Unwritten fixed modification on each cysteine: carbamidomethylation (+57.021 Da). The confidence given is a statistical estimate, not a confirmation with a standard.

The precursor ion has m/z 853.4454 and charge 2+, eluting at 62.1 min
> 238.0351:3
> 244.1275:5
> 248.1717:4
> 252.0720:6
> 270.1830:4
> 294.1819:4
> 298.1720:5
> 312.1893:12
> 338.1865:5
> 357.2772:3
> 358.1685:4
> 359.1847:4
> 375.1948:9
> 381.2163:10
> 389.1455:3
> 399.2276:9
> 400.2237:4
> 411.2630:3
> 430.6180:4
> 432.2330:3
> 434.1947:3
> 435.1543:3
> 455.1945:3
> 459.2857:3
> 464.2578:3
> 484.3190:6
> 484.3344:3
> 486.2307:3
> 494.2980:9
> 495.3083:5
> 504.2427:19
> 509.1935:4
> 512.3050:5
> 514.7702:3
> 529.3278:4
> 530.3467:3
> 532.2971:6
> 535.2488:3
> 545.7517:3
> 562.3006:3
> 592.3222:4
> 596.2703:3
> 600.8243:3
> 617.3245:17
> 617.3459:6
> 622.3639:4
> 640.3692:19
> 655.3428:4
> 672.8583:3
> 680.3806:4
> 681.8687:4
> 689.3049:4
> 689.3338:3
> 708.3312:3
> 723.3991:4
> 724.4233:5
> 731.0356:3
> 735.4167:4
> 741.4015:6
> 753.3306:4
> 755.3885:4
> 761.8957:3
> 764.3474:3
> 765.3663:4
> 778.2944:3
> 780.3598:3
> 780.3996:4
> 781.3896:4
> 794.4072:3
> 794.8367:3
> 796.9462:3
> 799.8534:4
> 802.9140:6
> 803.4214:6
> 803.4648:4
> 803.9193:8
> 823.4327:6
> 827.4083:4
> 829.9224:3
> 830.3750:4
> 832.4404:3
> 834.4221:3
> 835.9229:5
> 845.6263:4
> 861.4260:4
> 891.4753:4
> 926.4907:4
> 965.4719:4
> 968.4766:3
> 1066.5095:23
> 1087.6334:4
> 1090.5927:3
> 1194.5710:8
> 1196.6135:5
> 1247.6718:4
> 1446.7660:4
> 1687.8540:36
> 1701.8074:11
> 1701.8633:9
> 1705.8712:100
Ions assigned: 244.13 (y2-NH3) | 294.18 (b3-H2O) | 312.19 (b3) | 358.17 (y3-NH3) | 375.19 (y3) | 381.22 (b4-H2O) | 399.23 (b4) | 486.23 (y4-H2O) | 494.30 (b5-H2O) | 504.24 (y4) | 512.31 (b5) | 617.32 (y5) | 622.36 (b6-H2O) | 640.37 (b6) | 689.33 (y12-NH3^2) | 723.40 (b7-H2O) | 741.40 (b7) | 780.40 (y6) | 794.41 (y14-NH3^2) | 802.91 (y14^2) | 803.42 (y14^2 M+1) | 803.92 (y14^2 M+2) | 926.49 (b9) | 965.47 (y8) | 1066.51 (y9) | 1194.57 (y10) | 1705.87 (parent)
Proposed peptide: TPISLQTNAYIENNK, probability 99%
Modified residues: none
Theoretical neutral mass: 1704.8683 Da
Cleavages seen: 10 of 14
Source protein: Uncharacterized protein C962.01 (SPCC962.01, O14065)
Location: 671-685
Taxon: Schizosaccharomyces pombe
Stretches of unproven order: P2-I3, N8-A9, N13-K15

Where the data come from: Species sampled: Schizosaccharomyces pombe 927. Conditions of this sample: material: mitochondria; extract: anti-cMyc immunoprecipitate. Digestion was done with trypsin. Note that the instrument was timsTOF Pro.